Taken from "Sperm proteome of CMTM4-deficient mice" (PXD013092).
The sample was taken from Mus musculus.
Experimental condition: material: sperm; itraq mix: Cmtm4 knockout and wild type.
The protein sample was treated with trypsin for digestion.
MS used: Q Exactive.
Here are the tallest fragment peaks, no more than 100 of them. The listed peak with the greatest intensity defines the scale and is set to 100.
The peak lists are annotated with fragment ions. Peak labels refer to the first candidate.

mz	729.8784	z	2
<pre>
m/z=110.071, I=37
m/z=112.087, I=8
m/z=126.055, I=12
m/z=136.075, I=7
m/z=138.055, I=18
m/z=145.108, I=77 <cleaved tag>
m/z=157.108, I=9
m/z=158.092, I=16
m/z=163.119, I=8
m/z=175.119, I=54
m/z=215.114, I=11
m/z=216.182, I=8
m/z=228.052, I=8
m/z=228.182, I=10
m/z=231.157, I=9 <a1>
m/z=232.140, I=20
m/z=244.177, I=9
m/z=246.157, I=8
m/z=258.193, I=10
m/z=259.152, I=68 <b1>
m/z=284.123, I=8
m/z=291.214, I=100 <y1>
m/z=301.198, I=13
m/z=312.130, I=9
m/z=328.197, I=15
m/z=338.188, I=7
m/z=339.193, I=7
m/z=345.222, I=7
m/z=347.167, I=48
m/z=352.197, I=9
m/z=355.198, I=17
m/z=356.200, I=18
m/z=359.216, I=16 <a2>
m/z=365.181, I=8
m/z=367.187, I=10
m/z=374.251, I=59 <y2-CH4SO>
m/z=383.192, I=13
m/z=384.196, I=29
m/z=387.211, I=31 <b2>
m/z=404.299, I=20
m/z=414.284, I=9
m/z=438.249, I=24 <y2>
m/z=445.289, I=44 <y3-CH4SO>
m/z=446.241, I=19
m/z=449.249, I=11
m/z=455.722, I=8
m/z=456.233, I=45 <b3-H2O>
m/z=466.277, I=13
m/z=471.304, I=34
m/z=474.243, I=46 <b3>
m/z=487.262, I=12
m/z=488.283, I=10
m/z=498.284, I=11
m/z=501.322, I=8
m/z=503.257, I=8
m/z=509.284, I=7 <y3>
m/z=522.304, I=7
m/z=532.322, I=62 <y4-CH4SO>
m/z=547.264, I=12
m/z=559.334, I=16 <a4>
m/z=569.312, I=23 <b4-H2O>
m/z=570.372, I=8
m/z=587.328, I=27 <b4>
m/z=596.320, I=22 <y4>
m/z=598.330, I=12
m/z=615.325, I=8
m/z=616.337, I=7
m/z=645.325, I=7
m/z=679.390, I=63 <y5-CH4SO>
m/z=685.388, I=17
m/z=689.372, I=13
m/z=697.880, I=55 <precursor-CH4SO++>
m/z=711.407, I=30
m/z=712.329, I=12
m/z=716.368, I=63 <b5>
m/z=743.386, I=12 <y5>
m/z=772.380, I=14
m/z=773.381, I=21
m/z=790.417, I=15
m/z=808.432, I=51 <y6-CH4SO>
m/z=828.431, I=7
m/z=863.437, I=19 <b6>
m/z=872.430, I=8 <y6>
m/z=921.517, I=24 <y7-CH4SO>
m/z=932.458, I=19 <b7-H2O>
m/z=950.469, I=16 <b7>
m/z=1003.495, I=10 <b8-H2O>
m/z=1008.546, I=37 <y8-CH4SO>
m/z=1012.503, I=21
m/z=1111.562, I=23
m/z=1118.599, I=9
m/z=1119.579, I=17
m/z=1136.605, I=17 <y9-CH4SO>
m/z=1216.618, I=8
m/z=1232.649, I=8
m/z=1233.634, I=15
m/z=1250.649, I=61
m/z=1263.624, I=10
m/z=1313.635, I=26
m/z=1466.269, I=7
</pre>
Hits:
- (+144.10)-NQSLEFSAM(+15.99)K(+144.10), 99%
Modified residues: an iTRAQ 4-plex tag on the N-terminus, oxidation on M9 and an iTRAQ 4-plex tag on K10; Chemical formula: C57[13C]6H103N15[15N]2O20S; Precursor error: -0.4 ppm; Cleavages seen: 9 of 9; Observed mass: 1457.742 Da